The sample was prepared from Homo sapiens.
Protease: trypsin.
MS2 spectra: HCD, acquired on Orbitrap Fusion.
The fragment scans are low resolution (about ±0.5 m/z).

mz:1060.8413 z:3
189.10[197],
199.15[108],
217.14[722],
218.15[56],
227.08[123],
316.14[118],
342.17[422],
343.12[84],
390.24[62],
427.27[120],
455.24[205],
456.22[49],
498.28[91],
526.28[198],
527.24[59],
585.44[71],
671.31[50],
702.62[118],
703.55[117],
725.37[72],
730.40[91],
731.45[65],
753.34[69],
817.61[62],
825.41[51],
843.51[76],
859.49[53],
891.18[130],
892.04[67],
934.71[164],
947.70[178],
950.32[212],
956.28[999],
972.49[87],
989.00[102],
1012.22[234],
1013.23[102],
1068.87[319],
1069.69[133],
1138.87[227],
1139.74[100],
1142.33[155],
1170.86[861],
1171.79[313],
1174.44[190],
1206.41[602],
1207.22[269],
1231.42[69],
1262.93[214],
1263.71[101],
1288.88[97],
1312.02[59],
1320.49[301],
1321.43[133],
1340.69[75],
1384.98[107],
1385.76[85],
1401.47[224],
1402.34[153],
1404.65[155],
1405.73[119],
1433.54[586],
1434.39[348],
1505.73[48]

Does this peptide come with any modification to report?
Yes. To be listed: oxidation on M24.

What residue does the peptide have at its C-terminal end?
K, that is, lysine.

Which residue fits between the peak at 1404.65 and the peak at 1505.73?
Gap 101.08: threonine (T), residue mass 101.05.

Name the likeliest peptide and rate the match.
SEVPEDLAGFIELFQTPSHTKESM(ox)TNEK
Confidence: high

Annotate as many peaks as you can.
y3 390.24
y6 725.37
y12 1404.65
y13 1505.73
y14++ 817.61
y15++ 891.18
y16++ 947.70
y17++ 1012.22
y18++ 1068.87
y19++ 1142.33
y20++ 1170.86
y21++ 1206.41
y22++ 1262.93
y23++ 1320.49
y24++ 1384.98
y25++ 1433.54
y25+++ 956.28
y26+++ 989.00
b2 217.14
b3 316.14
b2-H2O 199.15
a2 189.10
y12 iso1 1405.73

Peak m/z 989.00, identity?
The ion at m/z 989.00 is y26+++, corresponding to the last 26 residues (VPEDLAGFIELFQTPSHTKESMTNEK), charge 3+.